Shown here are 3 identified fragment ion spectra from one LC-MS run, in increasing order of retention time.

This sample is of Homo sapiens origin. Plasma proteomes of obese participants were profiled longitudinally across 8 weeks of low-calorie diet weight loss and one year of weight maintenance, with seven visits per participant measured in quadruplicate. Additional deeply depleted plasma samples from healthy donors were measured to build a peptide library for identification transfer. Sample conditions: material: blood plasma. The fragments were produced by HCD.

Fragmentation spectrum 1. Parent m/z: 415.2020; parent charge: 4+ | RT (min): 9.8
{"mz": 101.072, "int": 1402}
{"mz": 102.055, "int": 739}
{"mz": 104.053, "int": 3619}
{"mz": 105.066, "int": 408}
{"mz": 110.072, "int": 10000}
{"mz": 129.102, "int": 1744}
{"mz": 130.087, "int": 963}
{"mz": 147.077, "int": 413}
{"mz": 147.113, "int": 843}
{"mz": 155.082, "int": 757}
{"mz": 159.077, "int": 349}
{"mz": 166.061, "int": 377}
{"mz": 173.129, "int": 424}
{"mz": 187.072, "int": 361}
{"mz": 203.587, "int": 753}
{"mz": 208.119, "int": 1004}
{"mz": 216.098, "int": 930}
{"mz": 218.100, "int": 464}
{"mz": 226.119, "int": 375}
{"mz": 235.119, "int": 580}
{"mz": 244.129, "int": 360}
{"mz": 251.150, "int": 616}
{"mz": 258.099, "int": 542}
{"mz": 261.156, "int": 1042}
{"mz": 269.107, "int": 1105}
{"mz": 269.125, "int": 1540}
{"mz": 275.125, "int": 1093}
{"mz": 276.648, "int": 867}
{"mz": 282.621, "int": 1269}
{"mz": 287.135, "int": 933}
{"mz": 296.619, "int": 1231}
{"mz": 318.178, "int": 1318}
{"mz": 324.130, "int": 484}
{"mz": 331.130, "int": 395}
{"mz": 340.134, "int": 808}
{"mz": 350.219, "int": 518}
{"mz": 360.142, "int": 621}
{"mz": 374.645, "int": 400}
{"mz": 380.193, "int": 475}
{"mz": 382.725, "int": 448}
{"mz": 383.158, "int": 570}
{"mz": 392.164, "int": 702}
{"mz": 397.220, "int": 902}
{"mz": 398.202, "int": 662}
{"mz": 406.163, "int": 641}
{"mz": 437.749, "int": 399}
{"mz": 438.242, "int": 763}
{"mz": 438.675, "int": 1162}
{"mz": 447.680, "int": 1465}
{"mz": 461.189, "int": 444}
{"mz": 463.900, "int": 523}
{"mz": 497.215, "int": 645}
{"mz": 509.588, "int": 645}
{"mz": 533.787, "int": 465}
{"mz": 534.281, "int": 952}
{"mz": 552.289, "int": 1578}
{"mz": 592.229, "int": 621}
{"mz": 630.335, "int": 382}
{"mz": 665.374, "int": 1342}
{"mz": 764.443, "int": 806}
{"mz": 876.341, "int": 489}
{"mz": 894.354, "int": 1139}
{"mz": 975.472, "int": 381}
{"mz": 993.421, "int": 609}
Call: MHHGESSQVLHPGNK
Certainty: high
Could also be: none
Molecular formula: C69H108N24O22S | Monoisotopic mass: 1656.7791 Da | Intensity explained: 84% | Bond coverage: 12 of 14 | Source protein: Alpha-1B-glycoprotein (A1BG, P04217) | Protein's organism: Homo sapiens | Order taken from the database: G4-E5, S7-Q8
Marked peaks:
{"mz": 101.072, "int": 1402} "immonium Q"
{"mz": 102.055, "int": 739} "immonium E"
{"mz": 104.053, "int": 3619} "immonium M"
{"mz": 105.066, "int": 408} "?"
{"mz": 110.072, "int": 10000} "immonium H"
{"mz": 129.102, "int": 1744} "y1-H2O"
{"mz": 130.087, "int": 963} "y1-NH3"
{"mz": 147.077, "int": 413} "?"
{"mz": 147.113, "int": 843} "y1"
{"mz": 155.082, "int": 757} "int(PG)"
{"mz": 159.077, "int": 349} "int(GE-CO)"
{"mz": 166.061, "int": 377} "?"
{"mz": 173.129, "int": 424} "?"
{"mz": 187.072, "int": 361} "int(GE)"
{"mz": 203.587, "int": 753} "b3++"
{"mz": 208.119, "int": 1004} "y4++"
{"mz": 216.098, "int": 930} "int(SQ)"
{"mz": 218.100, "int": 464} "?"
{"mz": 226.119, "int": 375} "?"
{"mz": 235.119, "int": 580} "int(HP)"
{"mz": 244.129, "int": 360} "y2-NH3"
{"mz": 251.150, "int": 616} "int(LH)"
{"mz": 258.099, "int": 542} "?"
{"mz": 261.156, "int": 1042} "y2"
{"mz": 269.107, "int": 1105} "b2"
{"mz": 269.125, "int": 1540} "int(PGN)"
{"mz": 275.125, "int": 1093} "int(HH)"
{"mz": 276.648, "int": 867} "y5++"
{"mz": 282.621, "int": 1269} "?"
{"mz": 287.135, "int": 933} "?"
{"mz": 296.619, "int": 1231} "b5++"
{"mz": 318.178, "int": 1318} "y3"
{"mz": 324.130, "int": 484} "int(HGE)"
{"mz": 331.130, "int": 395} "b6-H2O++"
{"mz": 340.134, "int": 808} "b6++"
{"mz": 350.219, "int": 518} "int(VLH)"
{"mz": 360.142, "int": 621} "?"
{"mz": 374.645, "int": 400} "b7-H2O++"
{"mz": 380.193, "int": 475} "?"
{"mz": 382.725, "int": 448} "y7++"
{"mz": 383.158, "int": 570} "?"
{"mz": 392.164, "int": 702} "?"
{"mz": 397.220, "int": 902} "y4-H2O"
{"mz": 398.202, "int": 662} "y4-NH3"
{"mz": 406.163, "int": 641} "b3"
{"mz": 437.749, "int": 399} "?"
{"mz": 438.242, "int": 763} "y8-NH3++"
{"mz": 438.675, "int": 1162} "b8-H2O++"
{"mz": 447.680, "int": 1465} "b8++"
{"mz": 461.189, "int": 444} "int(HHGE)"
{"mz": 463.900, "int": 523} "y13+++"
{"mz": 497.215, "int": 645} "b9++"
{"mz": 509.588, "int": 645} "y14+++"
{"mz": 533.787, "int": 465} "y10++"
{"mz": 534.281, "int": 952} "?"
{"mz": 552.289, "int": 1578} "y5"
{"mz": 592.229, "int": 621} "b5"
{"mz": 630.335, "int": 382} "?"
{"mz": 665.374, "int": 1342} "y6"
{"mz": 764.443, "int": 806} "y7"
{"mz": 876.341, "int": 489} "b8-H2O"
{"mz": 894.354, "int": 1139} "b8"
{"mz": 975.472, "int": 381} "?"
{"mz": 993.421, "int": 609} "b9"

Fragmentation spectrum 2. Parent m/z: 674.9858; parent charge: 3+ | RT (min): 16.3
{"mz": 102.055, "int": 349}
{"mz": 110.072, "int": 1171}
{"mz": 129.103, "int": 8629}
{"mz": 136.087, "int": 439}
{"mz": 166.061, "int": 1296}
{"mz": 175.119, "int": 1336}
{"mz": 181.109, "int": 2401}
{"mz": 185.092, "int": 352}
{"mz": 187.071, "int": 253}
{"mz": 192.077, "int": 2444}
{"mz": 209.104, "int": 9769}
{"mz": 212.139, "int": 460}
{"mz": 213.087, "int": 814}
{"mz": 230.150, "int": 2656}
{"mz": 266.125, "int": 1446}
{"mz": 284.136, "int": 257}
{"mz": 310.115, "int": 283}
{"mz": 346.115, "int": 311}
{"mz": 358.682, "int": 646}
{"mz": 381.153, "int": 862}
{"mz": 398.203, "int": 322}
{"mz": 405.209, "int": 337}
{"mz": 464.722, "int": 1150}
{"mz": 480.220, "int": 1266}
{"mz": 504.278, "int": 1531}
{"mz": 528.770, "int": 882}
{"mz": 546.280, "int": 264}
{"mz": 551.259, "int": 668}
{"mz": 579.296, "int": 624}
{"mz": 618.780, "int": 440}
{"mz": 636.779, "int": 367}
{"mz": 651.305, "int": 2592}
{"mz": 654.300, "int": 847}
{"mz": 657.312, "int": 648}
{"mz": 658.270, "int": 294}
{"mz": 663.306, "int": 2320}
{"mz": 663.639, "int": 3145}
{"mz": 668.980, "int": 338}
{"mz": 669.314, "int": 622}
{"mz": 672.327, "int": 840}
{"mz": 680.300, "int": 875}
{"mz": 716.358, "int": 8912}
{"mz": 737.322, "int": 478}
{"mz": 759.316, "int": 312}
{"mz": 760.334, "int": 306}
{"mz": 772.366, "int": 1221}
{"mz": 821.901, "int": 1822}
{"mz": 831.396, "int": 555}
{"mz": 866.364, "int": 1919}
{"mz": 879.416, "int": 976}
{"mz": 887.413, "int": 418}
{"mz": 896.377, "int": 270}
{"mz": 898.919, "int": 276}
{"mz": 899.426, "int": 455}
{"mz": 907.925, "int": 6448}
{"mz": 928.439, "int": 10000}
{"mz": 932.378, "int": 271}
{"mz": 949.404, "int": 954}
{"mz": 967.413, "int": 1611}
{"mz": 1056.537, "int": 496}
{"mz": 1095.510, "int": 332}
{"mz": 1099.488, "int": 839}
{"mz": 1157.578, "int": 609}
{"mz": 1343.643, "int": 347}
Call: AHGN[Deamidated]VAEGETKPDPDVTER
Certainty: high
Could also be: none
Molecular formula: C83H131N25O34 | Monoisotopic mass: 2021.9290 Da | Intensity explained: 75% | Bond coverage: 15 of 18 | Source protein: Hemopexin (HPX, P02790) | Protein's organism: Homo sapiens | Order taken from the database: P12-D13, P14-D15, T17-E18
Marked peaks:
{"mz": 102.055, "int": 349} "immonium E"
{"mz": 110.072, "int": 1171} "immonium H"
{"mz": 129.103, "int": 8629} "?"
{"mz": 136.087, "int": 439} "?"
{"mz": 166.061, "int": 1296} "?"
{"mz": 175.119, "int": 1336} "y1"
{"mz": 181.109, "int": 2401} "a2"
{"mz": 185.092, "int": 352} "int(PD-CO)"
{"mz": 187.071, "int": 253} "int(EG)"
{"mz": 192.077, "int": 2444} "?"
{"mz": 209.104, "int": 9769} "b2"
{"mz": 212.139, "int": 460} "int(TK-H2O)"
{"mz": 213.087, "int": 814} "int(PD)"
{"mz": 230.150, "int": 2656} "int(TK)"
{"mz": 266.125, "int": 1446} "b3"
{"mz": 284.136, "int": 257} "?"
{"mz": 310.115, "int": 283} "int(HGN[Deamidated])"
{"mz": 346.115, "int": 311} "?"
{"mz": 358.682, "int": 646} "y6++"
{"mz": 381.153, "int": 862} "b4"
{"mz": 398.203, "int": 322} "?"
{"mz": 405.209, "int": 337} "y3"
{"mz": 464.722, "int": 1150} "y8++"
{"mz": 480.220, "int": 1266} "b5"
{"mz": 504.278, "int": 1531} "y4"
{"mz": 528.770, "int": 882} "y9++"
{"mz": 546.280, "int": 264} "?"
{"mz": 551.259, "int": 668} "b6"
{"mz": 579.296, "int": 624} "y10++"
{"mz": 618.780, "int": 440} "?"
{"mz": 636.779, "int": 367} "?"
{"mz": 651.305, "int": 2592} "y18+++"
{"mz": 654.300, "int": 847} "b13++"
{"mz": 657.312, "int": 648} "?"
{"mz": 658.270, "int": 294} "?"
{"mz": 663.306, "int": 2320} "?"
{"mz": 663.639, "int": 3145} "?"
{"mz": 668.980, "int": 338} "prec-H2O+++"
{"mz": 669.314, "int": 622} "prec-NH3+++"
{"mz": 672.327, "int": 840} "y12++"
{"mz": 680.300, "int": 875} "b7"
{"mz": 716.358, "int": 8912} "y6"
{"mz": 737.322, "int": 478} "b8"
{"mz": 759.316, "int": 312} "?"
{"mz": 760.334, "int": 306} "b15++"
{"mz": 772.366, "int": 1221} "y14++"
{"mz": 821.901, "int": 1822} "y15++"
{"mz": 831.396, "int": 555} "?"
{"mz": 866.364, "int": 1919} "b9"
{"mz": 879.416, "int": 976} "y16++"
{"mz": 887.413, "int": 418} "?"
{"mz": 896.377, "int": 270} "?"
{"mz": 898.919, "int": 276} "y17-H2O++"
{"mz": 899.426, "int": 455} "y17-H2O++ isotope"
{"mz": 907.925, "int": 6448} "y17++"
{"mz": 928.439, "int": 10000} "y8"
{"mz": 932.378, "int": 271} "?"
{"mz": 949.404, "int": 954} "b10-H2O"
{"mz": 967.413, "int": 1611} "b10"
{"mz": 1056.537, "int": 496} "y9"
{"mz": 1095.510, "int": 332} "b11"
{"mz": 1099.488, "int": 839} "?"
{"mz": 1157.578, "int": 609} "y10"
{"mz": 1343.643, "int": 347} "y12"

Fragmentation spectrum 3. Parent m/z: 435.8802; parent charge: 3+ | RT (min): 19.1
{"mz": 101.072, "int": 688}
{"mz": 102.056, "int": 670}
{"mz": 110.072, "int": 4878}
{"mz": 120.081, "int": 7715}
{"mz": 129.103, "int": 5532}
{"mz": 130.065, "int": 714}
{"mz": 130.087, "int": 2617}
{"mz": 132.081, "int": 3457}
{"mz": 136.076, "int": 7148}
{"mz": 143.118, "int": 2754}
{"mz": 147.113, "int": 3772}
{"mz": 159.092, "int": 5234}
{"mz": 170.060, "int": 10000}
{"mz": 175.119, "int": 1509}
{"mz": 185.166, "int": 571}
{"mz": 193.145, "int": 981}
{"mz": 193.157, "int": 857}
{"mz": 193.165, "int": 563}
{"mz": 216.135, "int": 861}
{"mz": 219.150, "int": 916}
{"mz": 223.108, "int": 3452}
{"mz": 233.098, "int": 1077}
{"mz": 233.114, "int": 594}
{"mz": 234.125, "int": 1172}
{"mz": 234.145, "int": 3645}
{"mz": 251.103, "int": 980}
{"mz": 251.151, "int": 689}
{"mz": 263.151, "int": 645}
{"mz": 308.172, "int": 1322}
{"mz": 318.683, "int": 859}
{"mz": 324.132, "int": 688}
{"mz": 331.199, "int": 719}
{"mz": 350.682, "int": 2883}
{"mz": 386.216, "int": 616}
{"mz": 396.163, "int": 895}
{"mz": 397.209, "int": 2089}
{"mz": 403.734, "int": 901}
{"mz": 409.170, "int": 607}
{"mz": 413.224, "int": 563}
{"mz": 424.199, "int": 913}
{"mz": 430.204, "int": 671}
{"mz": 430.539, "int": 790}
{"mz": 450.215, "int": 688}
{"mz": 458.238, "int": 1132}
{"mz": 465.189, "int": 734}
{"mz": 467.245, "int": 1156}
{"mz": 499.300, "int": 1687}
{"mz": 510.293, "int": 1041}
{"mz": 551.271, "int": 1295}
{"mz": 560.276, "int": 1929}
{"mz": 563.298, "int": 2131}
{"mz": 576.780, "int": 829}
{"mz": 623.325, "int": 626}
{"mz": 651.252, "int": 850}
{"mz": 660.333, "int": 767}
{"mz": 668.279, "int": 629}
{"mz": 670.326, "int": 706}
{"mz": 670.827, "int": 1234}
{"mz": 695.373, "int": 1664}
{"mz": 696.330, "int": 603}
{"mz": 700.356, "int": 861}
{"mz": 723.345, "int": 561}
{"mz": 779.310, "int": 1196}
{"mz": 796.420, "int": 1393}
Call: WGEHTGQLYSK
Certainty: high
Could also be: none
Molecular formula: C59H84N16O18 | Monoisotopic mass: 1304.6149 Da | Intensity explained: 45% | Bond coverage: 9 of 10 | Source protein: Apolipoprotein B-100 (APOB, P04114) | Protein's organism: Homo sapiens | Order taken from the database: G2-E3
Marked peaks:
{"mz": 101.072, "int": 688} "immonium Q"
{"mz": 102.056, "int": 670} "immonium E"
{"mz": 110.072, "int": 4878} "immonium H"
{"mz": 120.081, "int": 7715} "?"
{"mz": 129.103, "int": 5532} "y1-H2O"
{"mz": 130.065, "int": 714} "?"
{"mz": 130.087, "int": 2617} "y1-NH3"
{"mz": 132.081, "int": 3457} "?"
{"mz": 136.076, "int": 7148} "immonium Y"
{"mz": 143.118, "int": 2754} "?"
{"mz": 147.113, "int": 3772} "y1"
{"mz": 159.092, "int": 5234} "immonium W"
{"mz": 170.060, "int": 10000} "?"
{"mz": 175.119, "int": 1509} "?"
{"mz": 185.166, "int": 571} "?"
{"mz": 193.145, "int": 981} "?"
{"mz": 193.157, "int": 857} "?"
{"mz": 193.165, "int": 563} "?"
{"mz": 216.135, "int": 861} "y2-H2O"
{"mz": 219.150, "int": 916} "?"
{"mz": 223.108, "int": 3452} "?"
{"mz": 233.098, "int": 1077} "?"
{"mz": 233.114, "int": 594} "?"
{"mz": 234.125, "int": 1172} "?"
{"mz": 234.145, "int": 3645} "y2"
{"mz": 251.103, "int": 980} "?"
{"mz": 251.151, "int": 689} "?"
{"mz": 263.151, "int": 645} "?"
{"mz": 308.172, "int": 1322} "?"
{"mz": 318.683, "int": 859} "?"
{"mz": 324.132, "int": 688} "int(GEH)"
{"mz": 331.199, "int": 719} "?"
{"mz": 350.682, "int": 2883} "?"
{"mz": 386.216, "int": 616} "?"
{"mz": 396.163, "int": 895} "?"
{"mz": 397.209, "int": 2089} "y3"
{"mz": 403.734, "int": 901} "?"
{"mz": 409.170, "int": 607} "?"
{"mz": 413.224, "int": 563} "?"
{"mz": 424.199, "int": 913} "?"
{"mz": 430.204, "int": 671} "prec-NH3+++"
{"mz": 430.539, "int": 790} "prec-NH3+++ isotope"
{"mz": 450.215, "int": 688} "?"
{"mz": 458.238, "int": 1132} "y8-H2O++"
{"mz": 465.189, "int": 734} "?"
{"mz": 467.245, "int": 1156} "y8++"
{"mz": 499.300, "int": 1687} "?"
{"mz": 510.293, "int": 1041} "y4"
{"mz": 551.271, "int": 1295} "y10-H2O++"
{"mz": 560.276, "int": 1929} "y10++"
{"mz": 563.298, "int": 2131} "?"
{"mz": 576.780, "int": 829} "?"
{"mz": 623.325, "int": 626} "?"
{"mz": 651.252, "int": 850} "?"
{"mz": 660.333, "int": 767} "?"
{"mz": 668.279, "int": 629} "b6"
{"mz": 670.326, "int": 706} "?"
{"mz": 670.827, "int": 1234} "?"
{"mz": 695.373, "int": 1664} "y6"
{"mz": 696.330, "int": 603} "?"
{"mz": 700.356, "int": 861} "?"
{"mz": 723.345, "int": 561} "?"
{"mz": 779.310, "int": 1196} "b7-NH3"
{"mz": 796.420, "int": 1393} "y7"